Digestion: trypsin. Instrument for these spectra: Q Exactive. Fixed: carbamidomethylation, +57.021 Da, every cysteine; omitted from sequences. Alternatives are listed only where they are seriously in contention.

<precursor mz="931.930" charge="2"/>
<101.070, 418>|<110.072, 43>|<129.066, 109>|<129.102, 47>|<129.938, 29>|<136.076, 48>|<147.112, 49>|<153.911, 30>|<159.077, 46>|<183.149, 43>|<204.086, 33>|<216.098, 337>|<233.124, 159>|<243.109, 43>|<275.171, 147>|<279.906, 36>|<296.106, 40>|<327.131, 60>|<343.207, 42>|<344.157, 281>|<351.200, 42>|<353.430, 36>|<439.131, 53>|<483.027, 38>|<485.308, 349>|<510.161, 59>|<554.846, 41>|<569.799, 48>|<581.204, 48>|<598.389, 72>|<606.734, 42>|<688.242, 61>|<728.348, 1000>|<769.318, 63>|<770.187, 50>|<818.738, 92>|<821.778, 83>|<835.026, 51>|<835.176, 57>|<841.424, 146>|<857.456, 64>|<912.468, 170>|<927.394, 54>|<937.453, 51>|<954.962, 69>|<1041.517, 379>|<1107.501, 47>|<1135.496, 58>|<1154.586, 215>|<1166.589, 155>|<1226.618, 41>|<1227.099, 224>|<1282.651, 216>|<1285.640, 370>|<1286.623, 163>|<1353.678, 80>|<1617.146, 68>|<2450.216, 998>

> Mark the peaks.
343.21 y3 +APR
728.35 y6 +PQC
841.42 y7 +L
912.47 y8 +A
1041.52 y9 +E
1154.59 y10 +L
1282.65 y11 +Q
1353.68 y12 +A
439.13 b3 +CYN[Deamidated]
510.16 b4 +A
581.20 b5 +A
1135.50 b10
296.11 a2
101.07 imm. Q
136.08 imm. Y

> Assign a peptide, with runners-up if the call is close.
CYN[Deamidated]AAQLEALPQCAPR (confidence 98%)

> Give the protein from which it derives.
Sperm protein (Mst98Ca, Q24403), residues 24 to 39; it is shared, with other genes numbering 1.

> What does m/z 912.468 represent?
It is y8 at m/z 912.468: the last 8 residues (ALPQCAPR), charge 1+.

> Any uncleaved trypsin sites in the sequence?
Zero.

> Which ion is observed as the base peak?
m/z 728.348 represents y6, namely the last 6 residues (PQCAPR), charge 1+.